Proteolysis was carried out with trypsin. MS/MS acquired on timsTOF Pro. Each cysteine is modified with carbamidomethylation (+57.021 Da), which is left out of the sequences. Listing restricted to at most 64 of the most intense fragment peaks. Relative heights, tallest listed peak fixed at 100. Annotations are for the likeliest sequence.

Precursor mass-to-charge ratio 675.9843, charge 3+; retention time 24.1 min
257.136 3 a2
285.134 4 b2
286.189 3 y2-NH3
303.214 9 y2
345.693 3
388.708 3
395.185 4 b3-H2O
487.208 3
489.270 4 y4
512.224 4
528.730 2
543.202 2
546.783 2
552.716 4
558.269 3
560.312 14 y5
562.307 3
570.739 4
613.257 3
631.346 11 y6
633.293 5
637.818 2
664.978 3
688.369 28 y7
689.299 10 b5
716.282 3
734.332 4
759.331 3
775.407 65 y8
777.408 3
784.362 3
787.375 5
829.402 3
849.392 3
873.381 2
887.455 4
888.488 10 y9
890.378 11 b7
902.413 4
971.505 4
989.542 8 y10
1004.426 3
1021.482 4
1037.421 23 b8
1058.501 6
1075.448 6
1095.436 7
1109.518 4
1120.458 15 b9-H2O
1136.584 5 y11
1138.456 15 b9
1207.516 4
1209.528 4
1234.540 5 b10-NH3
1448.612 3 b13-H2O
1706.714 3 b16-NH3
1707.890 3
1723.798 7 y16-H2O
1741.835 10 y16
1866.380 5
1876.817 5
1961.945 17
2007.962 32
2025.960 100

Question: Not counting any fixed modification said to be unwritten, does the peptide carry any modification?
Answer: Affirmative: oxidation on M8.

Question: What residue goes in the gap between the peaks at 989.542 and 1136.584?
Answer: The gap amounts to 147.042; the matching residue is methionine (M) with oxidation at residue mass 147.035.

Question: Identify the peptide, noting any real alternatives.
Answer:
* HFQFESNM[Oxidation]TLSGAAADKR | 99%